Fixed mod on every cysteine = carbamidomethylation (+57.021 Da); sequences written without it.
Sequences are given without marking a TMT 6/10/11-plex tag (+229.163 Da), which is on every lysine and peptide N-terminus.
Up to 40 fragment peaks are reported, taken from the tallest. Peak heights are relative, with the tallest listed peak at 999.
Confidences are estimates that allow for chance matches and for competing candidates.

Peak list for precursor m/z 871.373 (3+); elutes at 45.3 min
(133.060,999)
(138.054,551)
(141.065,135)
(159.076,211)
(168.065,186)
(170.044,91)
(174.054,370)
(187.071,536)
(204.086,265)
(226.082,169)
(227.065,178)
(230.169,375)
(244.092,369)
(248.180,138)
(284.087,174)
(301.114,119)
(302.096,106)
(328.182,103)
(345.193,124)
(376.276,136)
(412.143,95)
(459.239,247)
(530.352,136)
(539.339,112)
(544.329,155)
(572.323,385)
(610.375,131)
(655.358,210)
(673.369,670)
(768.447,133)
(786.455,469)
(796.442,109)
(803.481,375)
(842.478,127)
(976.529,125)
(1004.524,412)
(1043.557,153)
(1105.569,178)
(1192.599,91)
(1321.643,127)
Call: DNLTLW[+31.9898]TSENQGDEGDAGEGEN [40%]
Precursor neutral mass: 2611.097 Da
Assignments: y1 = 133.06, int(EG-CO) = 159.08, int(EG) = 187.07, intact tag = 230.17, y2-H2O = 244.09, y3-H2O = 301.11, y3-NH3 = 302.10, b1 = 345.19, b2 = 459.24, a3 = 544.33, b3 = 572.32, b4-H2O = 655.36, b4 = 673.37, b5-H2O = 768.45, b5 = 786.46, a6 = 976.53, b6 = 1004.52, b7 = 1105.57, b8 = 1192.60, b9 = 1321.64

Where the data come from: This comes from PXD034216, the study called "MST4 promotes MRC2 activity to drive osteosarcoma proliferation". Sample source (organism): Homo sapiens. Experimental condition: strain: SaOS-2; material: osteosarcoma cells; tmt mix: MST4 overexpression and empty vector control, three replicates each. The digest was prepared with trypsin. Mass spectrometer Orbitrap Fusion, fragmentation HCD.